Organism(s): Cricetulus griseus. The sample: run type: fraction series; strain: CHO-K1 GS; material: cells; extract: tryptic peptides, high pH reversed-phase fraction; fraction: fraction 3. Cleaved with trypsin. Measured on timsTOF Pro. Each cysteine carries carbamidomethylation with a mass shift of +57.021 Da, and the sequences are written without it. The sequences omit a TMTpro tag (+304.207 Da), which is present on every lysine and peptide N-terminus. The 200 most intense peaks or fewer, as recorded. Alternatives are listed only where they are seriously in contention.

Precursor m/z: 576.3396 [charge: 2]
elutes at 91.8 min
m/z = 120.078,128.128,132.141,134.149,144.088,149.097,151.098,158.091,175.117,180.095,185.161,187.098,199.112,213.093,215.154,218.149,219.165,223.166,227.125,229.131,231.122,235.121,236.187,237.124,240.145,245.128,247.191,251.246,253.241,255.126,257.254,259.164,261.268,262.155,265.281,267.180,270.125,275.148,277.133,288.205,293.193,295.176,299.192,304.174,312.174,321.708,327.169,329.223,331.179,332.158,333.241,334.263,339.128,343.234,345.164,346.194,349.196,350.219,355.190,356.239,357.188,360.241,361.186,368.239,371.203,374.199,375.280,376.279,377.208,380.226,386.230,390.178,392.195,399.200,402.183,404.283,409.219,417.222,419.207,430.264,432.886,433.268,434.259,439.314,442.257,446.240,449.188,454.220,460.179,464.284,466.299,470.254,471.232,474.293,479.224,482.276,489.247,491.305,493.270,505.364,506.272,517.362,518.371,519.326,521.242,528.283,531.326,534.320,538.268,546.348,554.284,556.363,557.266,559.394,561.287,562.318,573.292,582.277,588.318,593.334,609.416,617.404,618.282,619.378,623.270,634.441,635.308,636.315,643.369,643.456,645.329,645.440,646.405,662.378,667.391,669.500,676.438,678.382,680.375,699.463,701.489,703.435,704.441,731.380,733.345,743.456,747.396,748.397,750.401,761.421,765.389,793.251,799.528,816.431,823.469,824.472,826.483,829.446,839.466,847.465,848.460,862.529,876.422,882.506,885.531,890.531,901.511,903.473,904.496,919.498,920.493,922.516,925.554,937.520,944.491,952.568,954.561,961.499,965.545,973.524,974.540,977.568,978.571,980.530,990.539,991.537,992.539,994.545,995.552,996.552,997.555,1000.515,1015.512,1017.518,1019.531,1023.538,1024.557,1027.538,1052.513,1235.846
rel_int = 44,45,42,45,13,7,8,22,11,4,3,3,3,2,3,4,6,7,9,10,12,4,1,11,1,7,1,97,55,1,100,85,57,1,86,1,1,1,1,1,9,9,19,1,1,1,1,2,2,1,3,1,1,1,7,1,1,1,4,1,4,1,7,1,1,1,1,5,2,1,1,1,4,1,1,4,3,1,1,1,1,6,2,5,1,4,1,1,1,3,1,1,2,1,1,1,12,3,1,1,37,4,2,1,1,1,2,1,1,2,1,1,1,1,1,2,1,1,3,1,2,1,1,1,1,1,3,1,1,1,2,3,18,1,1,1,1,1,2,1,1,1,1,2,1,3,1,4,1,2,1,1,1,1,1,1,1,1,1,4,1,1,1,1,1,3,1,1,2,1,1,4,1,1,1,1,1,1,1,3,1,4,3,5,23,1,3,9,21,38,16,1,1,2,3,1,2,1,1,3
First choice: VIEPFSR
Posterior probability: 99%
Modified residues: only the fixed ones | Elemental formula: C47[13C]7H87N11[15N]2O14 | Intensity explained: 26% | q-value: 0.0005 | Residues the ladder does not order: none
Peak annotations:
- 175.117: y1
- 262.155: y2
- 409.219: y3
- 506.272: y4
- 635.308: y5
- 748.397: y6
- 404.283: b1
- 517.362: b2
- 646.405: b3
- 743.456: b4
- 890.531: b5
- 977.568: b6
- 158.091: y1-NH3
- 245.128: y2-NH3
- 392.195: y3-NH3
- 489.247: y4-NH3
- 618.282: y5-NH3
- 731.380: y6-NH3
- 862.529: a5
- 120.078: immonium F
- 128.128: reporter ion
- 132.141: reporter ion
- 134.149: reporter ion
- 636.315: y5 13C
- 978.571: b6 13C